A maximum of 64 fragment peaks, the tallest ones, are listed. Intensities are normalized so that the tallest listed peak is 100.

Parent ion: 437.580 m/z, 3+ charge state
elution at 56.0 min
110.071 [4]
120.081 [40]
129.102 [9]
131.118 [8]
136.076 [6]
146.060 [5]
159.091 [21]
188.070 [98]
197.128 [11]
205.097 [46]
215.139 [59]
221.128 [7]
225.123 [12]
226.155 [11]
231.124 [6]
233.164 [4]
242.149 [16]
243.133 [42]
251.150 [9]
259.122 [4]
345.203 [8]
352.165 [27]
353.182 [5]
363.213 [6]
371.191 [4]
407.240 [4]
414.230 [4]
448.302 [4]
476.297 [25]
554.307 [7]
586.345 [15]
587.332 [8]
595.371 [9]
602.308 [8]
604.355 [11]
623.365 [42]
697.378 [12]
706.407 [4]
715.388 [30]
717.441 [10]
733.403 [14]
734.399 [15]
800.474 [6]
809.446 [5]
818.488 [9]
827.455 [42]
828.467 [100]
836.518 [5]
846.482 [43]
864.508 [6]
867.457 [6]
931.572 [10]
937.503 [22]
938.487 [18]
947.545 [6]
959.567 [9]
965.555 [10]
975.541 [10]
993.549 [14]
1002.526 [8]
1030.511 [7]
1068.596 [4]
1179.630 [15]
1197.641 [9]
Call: IEIQPKHIFW
Assignment confidence: confident
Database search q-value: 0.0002
Source protein: Coatomer subunit beta' (COPB2, P35606)
Precursor neutral mass: 1309.718 Da
Order not fixed by the main ion series: I3-Q4, P5-K6
Peak assignments:
| m/z | ion |
|---|---|
| 110.07 | immonium H |
| 120.08 | immonium F |
| 159.09 | immonium W |
| 205.10 | y1 |
| 215.14 | a2 |
| 225.12 | b2-H2O |
| 226.16 | int PK |
| 242.15 | int IQ |
| 243.13 | b2 |
| 251.15 | int HI |
| 352.17 | y2 |
| 353.18 | int EIQ-H2O |
| 363.21 | int PKH |
| 371.19 | int EIQ |
| 414.23 | y6^2 |
| 476.30 | int PKHI |
| 602.31 | y4 |
| 623.37 | int PKHIF |
| 818.49 | a7 |
| 827.46 | y6 |
| 828.47 | b7-H2O |
| 846.48 | b7 |
| 931.57 | a8 |
| 938.49 | y7-NH3 |
| 959.57 | b8 |
| 1068.60 | y8 |
| 1179.63 | y9-H2O |
| 1197.64 | y9 |

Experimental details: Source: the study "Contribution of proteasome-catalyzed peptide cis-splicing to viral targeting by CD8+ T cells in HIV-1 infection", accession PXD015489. The sample comes from Homo sapiens. Experimental condition: strain: C8166; material: T cell line cells; treatment: uninfected; extract: HLA class I-bound peptides (W6/32 immunoprecipitation). No protease digestion was performed before the peptides were measured. The data come from Orbitrap Fusion Lumos.